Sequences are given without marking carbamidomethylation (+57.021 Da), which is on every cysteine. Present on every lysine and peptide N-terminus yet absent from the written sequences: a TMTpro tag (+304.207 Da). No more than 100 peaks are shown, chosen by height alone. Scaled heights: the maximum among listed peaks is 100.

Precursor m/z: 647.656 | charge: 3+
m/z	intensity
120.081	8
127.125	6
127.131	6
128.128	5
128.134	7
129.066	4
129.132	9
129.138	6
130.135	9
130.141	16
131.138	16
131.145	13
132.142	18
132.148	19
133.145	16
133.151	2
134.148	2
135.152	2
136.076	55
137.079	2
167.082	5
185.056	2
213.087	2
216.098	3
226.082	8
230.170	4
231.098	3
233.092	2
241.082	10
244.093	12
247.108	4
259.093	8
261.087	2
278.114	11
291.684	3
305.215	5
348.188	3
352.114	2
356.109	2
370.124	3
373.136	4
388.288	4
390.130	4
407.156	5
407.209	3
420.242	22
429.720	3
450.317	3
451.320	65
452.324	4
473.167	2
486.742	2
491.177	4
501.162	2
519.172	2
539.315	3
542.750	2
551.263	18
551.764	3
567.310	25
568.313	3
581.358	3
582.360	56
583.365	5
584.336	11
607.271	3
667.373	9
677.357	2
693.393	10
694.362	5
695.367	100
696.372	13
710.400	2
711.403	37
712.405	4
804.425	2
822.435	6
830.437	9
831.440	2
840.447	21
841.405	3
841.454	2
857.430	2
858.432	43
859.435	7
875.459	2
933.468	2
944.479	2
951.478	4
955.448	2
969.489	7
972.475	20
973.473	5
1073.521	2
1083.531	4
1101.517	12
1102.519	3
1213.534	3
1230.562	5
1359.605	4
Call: DFQYNEEEMK
How sure: confident
Chemical formula: C73[13C]14H131N15[15N]4O28S
Monoisotopic mass: 1939.9483 Da
Matched intensity: 88%
Backbone bonds with an ion: 9 of 9
Protein's organism: Mus musculus
Neutral mass: 1939.946 Da
Fragment assignments: 120.08 immonium F; 127.13 reporter ion; 127.13 reporter ion; 128.13 reporter ion; 128.13 reporter ion; 129.13 reporter ion; 129.14 reporter ion; 130.14 reporter ion; 130.14 reporter ion; 131.14 reporter ion; 131.15 reporter ion; 132.14 reporter ion; 132.15 reporter ion; 133.15 reporter ion; 133.15 reporter ion; 134.15 reporter ion; 135.15 reporter ion; 136.08 immonium Y; 137.08 immonium Y+i; 216.10 internal NE-28; 226.08 internal NE-18; 231.10 internal EE-28; 241.08 internal EE-18; 244.09 internal NE; 259.09 internal EE; 278.11 internal YN; 291.68 y2^2; 305.22 tag ion; 373.14 internal NEE; 390.13 internal EEM; 407.16 internal YNE; 420.24 b1; 451.32 y1; 452.32 y1+i; 519.17 internal EEEM; 539.32 a2; 567.31 b2; 568.31 b2+i; 582.36 y2; 583.37 y2+i; 667.37 a3; 677.36 b3-18; 693.39 y3-18; 695.37 b3; 696.37 b3+i; 711.40 y3; 712.41 y3+i; 822.44 y4-18; 830.44 a4; 831.44 a4+i; 840.45 y4; 841.41 b4-17; 841.45 y4+i; 858.43 b4; 859.44 b4+i; 944.48 a5; 951.48 y5-18; 955.45 b5-17; 969.49 y5; 972.48 b5; 973.47 b5+i; 1073.52 a6; 1083.53 y6; 1101.52 b6; 1102.52 b6+i; 1213.53 b7-17; 1230.56 b7; 1359.61 b8

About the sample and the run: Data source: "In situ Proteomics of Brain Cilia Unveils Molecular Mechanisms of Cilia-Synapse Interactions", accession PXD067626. Organism(s): Mus musculus. Experimental condition: extract: streptavidin-enriched biotinylated proteins; fraction: fraction 3. The proteins were cleaved with trypsin. Frag. method: HCD.